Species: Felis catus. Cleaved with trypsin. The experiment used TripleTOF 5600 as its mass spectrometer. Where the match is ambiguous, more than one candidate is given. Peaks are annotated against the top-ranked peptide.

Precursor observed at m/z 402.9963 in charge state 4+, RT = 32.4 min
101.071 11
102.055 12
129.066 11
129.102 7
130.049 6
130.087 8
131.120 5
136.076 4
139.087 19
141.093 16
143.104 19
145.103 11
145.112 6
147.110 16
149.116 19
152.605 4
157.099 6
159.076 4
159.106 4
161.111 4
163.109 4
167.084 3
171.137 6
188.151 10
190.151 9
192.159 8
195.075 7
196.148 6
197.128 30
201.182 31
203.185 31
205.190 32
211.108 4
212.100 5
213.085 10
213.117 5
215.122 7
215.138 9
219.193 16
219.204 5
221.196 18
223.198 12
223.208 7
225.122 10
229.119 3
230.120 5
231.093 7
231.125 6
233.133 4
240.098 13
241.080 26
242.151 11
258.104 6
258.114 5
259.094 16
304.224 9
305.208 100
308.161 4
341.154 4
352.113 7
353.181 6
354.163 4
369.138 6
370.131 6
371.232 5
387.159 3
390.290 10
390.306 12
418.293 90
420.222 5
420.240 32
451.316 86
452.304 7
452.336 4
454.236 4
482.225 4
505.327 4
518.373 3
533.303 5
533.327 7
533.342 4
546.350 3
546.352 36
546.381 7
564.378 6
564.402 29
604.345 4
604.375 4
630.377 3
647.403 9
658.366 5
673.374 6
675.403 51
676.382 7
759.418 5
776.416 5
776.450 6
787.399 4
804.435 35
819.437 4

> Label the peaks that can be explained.
  101.071 imm Q
  102.055 imm E
  305.208 whole tag
  390.306 a1
  418.293 b1
  451.316 y1
  546.352 b2
  564.402 y2
  647.403 a3
  658.366 b3-NH3
  675.403 b3
  787.399 b4-NH3
  804.435 b4

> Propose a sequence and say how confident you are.
[+304.2054]-LQEEIQLK[+304.2054]
ID confidence: 99%
Alternative assignments: -